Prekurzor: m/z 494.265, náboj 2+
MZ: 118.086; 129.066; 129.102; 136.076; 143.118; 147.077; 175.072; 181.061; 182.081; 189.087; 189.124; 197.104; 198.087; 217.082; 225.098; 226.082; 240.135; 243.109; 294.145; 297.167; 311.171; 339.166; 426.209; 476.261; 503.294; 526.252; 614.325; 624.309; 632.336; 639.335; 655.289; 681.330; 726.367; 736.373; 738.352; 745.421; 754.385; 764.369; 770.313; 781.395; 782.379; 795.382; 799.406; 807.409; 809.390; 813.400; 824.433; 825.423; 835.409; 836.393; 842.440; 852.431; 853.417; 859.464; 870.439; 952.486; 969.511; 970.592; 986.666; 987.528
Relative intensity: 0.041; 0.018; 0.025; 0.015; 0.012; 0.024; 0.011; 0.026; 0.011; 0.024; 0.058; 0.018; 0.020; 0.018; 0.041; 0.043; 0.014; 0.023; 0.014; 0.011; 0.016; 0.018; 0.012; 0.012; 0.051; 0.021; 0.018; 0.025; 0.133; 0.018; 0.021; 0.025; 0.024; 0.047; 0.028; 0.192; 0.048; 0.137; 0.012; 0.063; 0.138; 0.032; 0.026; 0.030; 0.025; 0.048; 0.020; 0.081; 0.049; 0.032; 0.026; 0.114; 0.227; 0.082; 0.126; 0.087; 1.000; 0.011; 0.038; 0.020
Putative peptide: QNLERGTAV
Est. probability: 0.99
Monoisotopic mass: 986.5145 Da | Share of listed intensity explained: 41% | Bond coverage: 6 of 8 | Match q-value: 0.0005 | Protein: Pre-mRNA-splicing factor SYF2 (SYF2, O95926) | Protein positions: 235-243 | Species: Homo sapiens | Measured neutral mass: 986.515 Da
Annotation: 118.086 is y1; 189.124 is y2; 225.098 is b2-H2O; 226.082 is b2-NH3; 243.109 is b2; 339.166 is b3-NH3; 503.294 is y5; 614.325 is y6-H2O; 624.309 is b5-NH3; 632.336 is y6; 681.330 is b6-NH3; 745.421 is y7; 781.395 is b7-H2O; 782.379 is b7-NH3; 799.406 is b7; 842.440 is y8-NH3; 852.431 is b8-H2O; 853.417 is b8-NH3; 859.464 is y8; 870.439 is b8; 987.528 is precursor
Another precursor seems to contribute: SSSSLEKSY [z=2] - 175.072 is b2; 182.081 is y1; 526.252 is y4; 639.335 is y5; 726.367 is y6; 813.400 is y7

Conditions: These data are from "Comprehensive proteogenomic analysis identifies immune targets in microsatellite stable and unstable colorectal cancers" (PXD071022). This one is from Homo sapiens. Sample conditions: material: primary tumor tissue (colon); clinical group: colorectal signet ring cell carcinoma; extract: HLA class I peptides (W6/32 immunoprecipitation). Digestion enzyme: none used. The peptides were measured on Orbitrap Ascend.